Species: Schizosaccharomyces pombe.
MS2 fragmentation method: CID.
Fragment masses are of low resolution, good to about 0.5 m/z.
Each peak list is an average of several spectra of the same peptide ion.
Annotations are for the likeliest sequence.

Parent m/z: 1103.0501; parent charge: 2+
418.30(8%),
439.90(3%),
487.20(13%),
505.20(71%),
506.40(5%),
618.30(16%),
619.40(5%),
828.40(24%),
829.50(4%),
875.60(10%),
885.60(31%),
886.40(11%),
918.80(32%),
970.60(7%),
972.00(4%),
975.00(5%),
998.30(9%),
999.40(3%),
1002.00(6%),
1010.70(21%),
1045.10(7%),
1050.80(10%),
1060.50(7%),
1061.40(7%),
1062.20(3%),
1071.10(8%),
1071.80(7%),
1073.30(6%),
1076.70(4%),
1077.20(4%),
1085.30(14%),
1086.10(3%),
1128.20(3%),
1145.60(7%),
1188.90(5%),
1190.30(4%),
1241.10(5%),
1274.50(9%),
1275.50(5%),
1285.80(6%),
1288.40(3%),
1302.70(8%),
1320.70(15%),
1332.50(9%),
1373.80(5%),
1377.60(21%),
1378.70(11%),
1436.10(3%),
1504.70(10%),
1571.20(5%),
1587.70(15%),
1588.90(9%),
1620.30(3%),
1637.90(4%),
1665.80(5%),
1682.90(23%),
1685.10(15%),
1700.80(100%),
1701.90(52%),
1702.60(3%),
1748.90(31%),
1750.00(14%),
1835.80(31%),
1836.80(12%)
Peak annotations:
487.20 → y4-H2O
505.20 → y4
506.40 → y4 isotope
618.30 → y5
619.40 → y5 isotope
828.40 → y7
829.50 → y7 isotope
885.60 → y8
886.40 → y8 isotope
918.80 → y16++
975.00 → y17++
1010.70 → y18++
1060.50 → b10
1145.60 → y10
1274.50 → y11
1275.50 → y11 isotope
1302.70 → b12-H2O
1320.70 → b12
1377.60 → b13
1378.70 → b13 isotope
1504.70 → y13
1587.70 → b15
1682.90 → b16-H2O
1700.80 → b16
1701.90 → b16 isotope
1748.90 → y15
1750.00 → y15 isotope
1835.80 → y16
1836.80 → y16 isotope
Candidate: NAAISPFTEEM(+15.99)LGPLLPTC(+57.02)K, probability 99%
From protein: Putative 2-hydroxyacid dehydrogenase C1773.17c (SPBC1773.17c, O94574)